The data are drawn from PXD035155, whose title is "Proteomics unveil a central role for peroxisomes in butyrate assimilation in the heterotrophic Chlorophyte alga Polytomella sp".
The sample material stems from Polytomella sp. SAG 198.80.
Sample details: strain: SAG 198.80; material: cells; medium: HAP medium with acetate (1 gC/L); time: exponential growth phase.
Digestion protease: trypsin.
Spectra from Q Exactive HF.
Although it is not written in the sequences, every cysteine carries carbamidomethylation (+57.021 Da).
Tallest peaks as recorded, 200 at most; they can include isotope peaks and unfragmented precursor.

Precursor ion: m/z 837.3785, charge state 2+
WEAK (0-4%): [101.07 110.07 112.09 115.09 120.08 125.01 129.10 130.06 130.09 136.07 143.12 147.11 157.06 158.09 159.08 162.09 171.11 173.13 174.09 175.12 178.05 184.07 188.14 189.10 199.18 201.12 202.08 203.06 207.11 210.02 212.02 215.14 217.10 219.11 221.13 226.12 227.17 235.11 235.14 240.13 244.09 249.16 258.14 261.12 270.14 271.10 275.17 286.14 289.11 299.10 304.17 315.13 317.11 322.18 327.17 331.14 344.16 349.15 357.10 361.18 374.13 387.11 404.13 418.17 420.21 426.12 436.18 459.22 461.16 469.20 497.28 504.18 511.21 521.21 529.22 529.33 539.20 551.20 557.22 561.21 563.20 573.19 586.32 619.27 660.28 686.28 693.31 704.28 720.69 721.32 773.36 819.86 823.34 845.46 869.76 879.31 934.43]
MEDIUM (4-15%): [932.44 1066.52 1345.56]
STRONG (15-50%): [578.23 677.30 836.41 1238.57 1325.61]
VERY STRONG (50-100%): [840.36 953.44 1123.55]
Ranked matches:
#1 FSNSDGIIYVGCGER - secure
Modifications: only the fixed ones | Error: -5.4 ppm | Precursor neutral mass: 1672.742 Da | Order taken from the database: F1-S2, G13-E14
Marked peaks: 112.09 -> Imm-R-17 | 120.08 -> Imm-F | 136.07 -> Imm-Y | 143.12 -> int. GI-28 | 158.09 -> y1-17 | 171.11 -> int. GI | 175.12 -> y1 | 184.07 -> int. SN-18 | 199.18 -> int. II-28 | 202.08 -> int. SN | 203.06 -> int. SD | 207.11 -> a2 | 217.10 -> b2-18 | 227.17 -> int. II | 235.11 -> b2 | 271.10 -> int. SNS-18 | 286.14 -> int. DGI | 289.11 -> int. SNS | 299.10 -> int. NSD-18 | 317.11 -> int. NSD | 331.14 -> b3-18 | 344.16 -> y3-17 | 349.15 -> b3 | 361.18 -> y3 | 374.13 -> int. NSDG | 418.17 -> b4-18 | 436.18 -> b4 | 504.18 -> y4-17 | 521.21 -> y4 | 551.20 -> b5 | 561.21 -> y5-17 | 578.23 -> y5 | 660.28 -> y6-17 | 677.30 -> y6 | 693.31 -> a7 | 704.28 -> b7-17 | 721.32 -> b7 | 823.34 -> y7-17 | 840.36 -> y7 | 953.44 -> y8 | 1066.52 -> y9 | 1123.55 -> y10 | 1238.57 -> y11 | 1325.61 -> y12